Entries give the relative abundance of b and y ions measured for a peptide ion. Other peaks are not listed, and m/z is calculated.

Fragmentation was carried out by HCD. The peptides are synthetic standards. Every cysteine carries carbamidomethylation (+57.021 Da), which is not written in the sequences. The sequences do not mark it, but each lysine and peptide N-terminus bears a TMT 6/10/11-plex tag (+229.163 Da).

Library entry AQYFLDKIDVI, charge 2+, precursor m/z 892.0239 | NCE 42
231.170:29 [y2]
301.207:88 [b1]
429.266:100 [b2]
592.329:61 [b3]
662.887:14 [b7++]
719.429:4 [b8++]
739.398:43 [b4]
776.942:28 [b9++]
816.539:22 [y5]
826.477:2 [b10++]
852.482:17 [b5]
931.566:7 [y6]
967.509:50 [b6]
1044.650:3 [y7]
1191.719:5 [y8]

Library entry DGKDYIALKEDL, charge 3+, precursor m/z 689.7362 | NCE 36
345.197:14 [b1]
380.242:3 [b3++]
402.219:1 [b2]
437.755:100 [b4++]
519.287:22 [b5++]
575.829:26 [b6++]
597.353:2 [y8++]
611.348:23 [b7++]
667.890:11 [b8++]
733.429:11 [y4]
833.495:4 [y10++]
846.513:9 [y5]
862.006:10 [y11++]
874.503:3 [b4]
917.551:16 [y6]
1030.635:4 [y7]
1037.567:2 [b5]
1150.651:3 [b6]
1193.698:10 [y8]
1221.688:5 [b7]

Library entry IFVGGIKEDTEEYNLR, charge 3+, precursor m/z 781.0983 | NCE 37
175.119:67 [y1]
288.203:11 [y2]
343.254:100 [b1]
490.323:56 [b2]
565.309:33 [y4]
587.392:22 [b7++]
589.391:22 [b3]
646.413:11 [b4]
651.913:11 [b8++]
694.352:33 [y5]
703.434:22 [b5]
709.426:56 [b9++]
759.950:22 [b10++]
763.388:22 [y10++]
816.518:11 [b6]
824.472:22 [b11++]
848.441:22 [y12++]
876.952:33 [y13++]
888.993:44 [b12++]
924.442:67 [y7]
926.486:33 [y14++]
970.524:11 [b13++]
1000.020:56 [y15++]
1027.546:22 [b14++]
1039.469:11 [y8]
1084.088:22 [b15++]
1168.512:11 [y9]

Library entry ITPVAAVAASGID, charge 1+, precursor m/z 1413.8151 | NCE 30
343.254:35 [b1]
444.302:74 [b2]
640.423:47 [b4]
711.460:60 [b5]
782.497:100 [b6]
881.566:94 [b7]
952.603:73 [b8]
1023.640:52 [b9]
1110.672:25 [b10]
1167.693:18 [b11]
1280.778:19 [b12]

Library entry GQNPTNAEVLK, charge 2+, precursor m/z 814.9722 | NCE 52
287.192:100 [b1]
376.276:45 [y1]
415.250:78 [b2]
489.360:20 [y2]
502.303:6 [y7++]
529.293:80 [b3]
588.428:9 [y3]
626.346:7 [b4]
717.471:2 [y4]
727.394:6 [b5]
788.508:2 [y5]
841.437:11 [b6]
912.474:3 [b7]

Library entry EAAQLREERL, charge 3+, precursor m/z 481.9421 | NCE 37
132.102:8 [y1]
288.203:23 [y2]
359.213:23 [b1]
417.246:38 [y3]
430.250:92 [b2]
449.769:31 [b6++]
501.287:100 [b3]
514.290:31 [b7++]
543.307:31 [y9++]
546.288:31 [y4]
578.812:38 [b8++]
629.346:46 [b4]

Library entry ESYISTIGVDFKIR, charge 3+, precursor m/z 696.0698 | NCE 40
175.119:100 [y1]
288.203:6 [y2]
359.213:31 [b1]
396.768:72 [y4++]
446.245:36 [b2]
454.282:6 [y5++]
532.327:11 [y7++]
588.869:8 [y8++]
609.308:81 [b3]
682.909:8 [y10++]
722.392:39 [b4]
792.529:28 [y4]
809.424:31 [b5]
864.498:8 [y13++]
907.556:19 [y5]
910.472:14 [b6]
1063.646:33 [y7]
1176.730:8 [y8]
1364.810:8 [y10]

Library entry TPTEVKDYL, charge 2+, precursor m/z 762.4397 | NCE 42
331.218:100 [b1]
529.318:7 [b3]
557.847:4 [b6++]
615.361:28 [b7++]
658.361:29 [b4]
696.892:2 [b8++]
757.429:9 [b5]
767.450:24 [y4]
866.518:13 [y5]
995.561:7 [y6]
1096.609:6 [y7]
1193.661:30 [y8]

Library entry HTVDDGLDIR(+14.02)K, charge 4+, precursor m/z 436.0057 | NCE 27
184.118:2 [b1++]
234.642:9 [b2++]
284.176:3 [b3++]
330.242:100 [y3++]
341.690:9 [b4++]
367.229:14 [b1]
376.276:2 [y1]
387.755:2 [y4++]
399.203:6 [b5++]
425.249:2 [y9+++]
427.714:11 [b6++]
444.297:2 [y5++]
468.277:15 [b2]
472.808:17 [y6++]
484.256:1 [b7++]
530.322:20 [y7++]
541.769:19 [b8++]
567.345:3 [b3]
587.835:78 [y8++]
637.369:9 [y9++]
682.372:2 [b4]
854.421:4 [b6]

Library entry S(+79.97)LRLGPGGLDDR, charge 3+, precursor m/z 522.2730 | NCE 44
175.119:87 [y1]
290.146:100 [y2]
333.681:11 [b3++]
365.180:10 [y7++]
397.169:6 [b1]
405.173:4 [y3]
418.733:2 [b5++]
495.770:2 [b7++]
518.257:1 [y4]
524.281:1 [b8++]
528.283:2 [y10++]
575.278:7 [y5]
584.825:2 [y11++]
632.300:21 [y6]
666.354:1 [b3]
729.353:11 [y7]
786.374:12 [y8]
899.458:7 [y9]

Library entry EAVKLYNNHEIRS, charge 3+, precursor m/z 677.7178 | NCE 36
262.151:10 [y2]
359.213:30 [b1]
375.235:100 [y3]
430.250:18 [b2]
443.792:31 [b4++]
500.334:27 [b5++]
504.278:12 [y4]
529.318:14 [b3]
581.865:18 [b6++]
638.887:29 [b7++]
641.337:12 [y5]
695.908:66 [b8++]
751.917:10 [y10++]
755.379:13 [y6]
764.438:37 [b9++]
801.452:8 [y11++]
828.959:73 [b10++]
836.970:27 [y12++]
869.422:15 [y7]
885.501:16 [b11++]
1032.486:16 [y8]
1145.570:12 [y9]

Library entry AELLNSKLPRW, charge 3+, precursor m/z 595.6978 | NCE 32
301.207:12 [b1]
430.250:19 [b2]
458.251:19 [y3]
543.334:25 [b3]
565.338:6 [y7++]
571.335:6 [y4]
607.879:69 [b7++]
621.880:6 [y8++]
656.418:19 [b4]
664.421:100 [b8++]
678.422:25 [y9++]
712.948:6 [b9++]
742.943:25 [y10++]
770.461:12 [b5]
1129.668:6 [y7]

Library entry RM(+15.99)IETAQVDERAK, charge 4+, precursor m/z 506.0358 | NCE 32
302.211:4 [y3++]
366.732:100 [y4++]
447.313:3 [y2]
538.292:3 [b7++]
573.327:3 [y8++]
623.851:4 [y9++]
645.340:31 [b9++]

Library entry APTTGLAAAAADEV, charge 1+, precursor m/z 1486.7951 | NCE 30
301.207:72 [b1]
398.260:5 [b2]
499.308:20 [b3]
600.355:29 [b4]
657.377:39 [b5]
770.461:76 [b6]
841.498:93 [b7]
912.535:99 [b8]
983.572:100 [b9]
1054.609:66 [b10]
1125.646:32 [b11]
1186.595:26 [y13]
1240.673:58 [b12]
1369.716:25 [b13]